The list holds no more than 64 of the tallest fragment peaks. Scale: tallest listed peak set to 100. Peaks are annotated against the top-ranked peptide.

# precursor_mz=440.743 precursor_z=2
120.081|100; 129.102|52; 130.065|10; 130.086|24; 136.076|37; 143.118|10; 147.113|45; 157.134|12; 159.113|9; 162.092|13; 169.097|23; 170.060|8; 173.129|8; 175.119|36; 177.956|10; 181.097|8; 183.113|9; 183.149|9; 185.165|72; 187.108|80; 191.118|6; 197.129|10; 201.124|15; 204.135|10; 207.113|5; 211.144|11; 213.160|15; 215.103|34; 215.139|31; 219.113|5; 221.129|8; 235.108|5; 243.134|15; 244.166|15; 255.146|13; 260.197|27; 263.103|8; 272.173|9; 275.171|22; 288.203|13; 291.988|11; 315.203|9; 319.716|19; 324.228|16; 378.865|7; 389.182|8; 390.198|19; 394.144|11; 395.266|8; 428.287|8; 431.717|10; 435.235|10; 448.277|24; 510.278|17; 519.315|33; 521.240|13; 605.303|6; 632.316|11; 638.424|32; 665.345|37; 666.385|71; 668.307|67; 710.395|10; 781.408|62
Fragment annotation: 147.113 y1 | 260.197 y2 | 448.277 y4 | 519.315 y5 | 666.385 y6 | 781.408 y7 | 215.103 b2 | 129.102 y1-H2O | 130.086 y1-NH3 | 187.108 a2 | 120.081 imm(F)
ID: VDFASTLK (confidence 99%)
Modified residues: none; Formula: C40H65N9O13; Calculated monoisotopic mass: 879.4702 Da; Matched intensity: 40%; Backbone bonds with an ion: 6 of 7; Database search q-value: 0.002; Precursor neutral mass: 879.471 Da; Residues the ladder does not order: S5-T6

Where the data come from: Origin (species): Homo sapiens. The digest was prepared with trypsin. For these measurements the instrument was Q Exactive and fragmentation was done by HCD.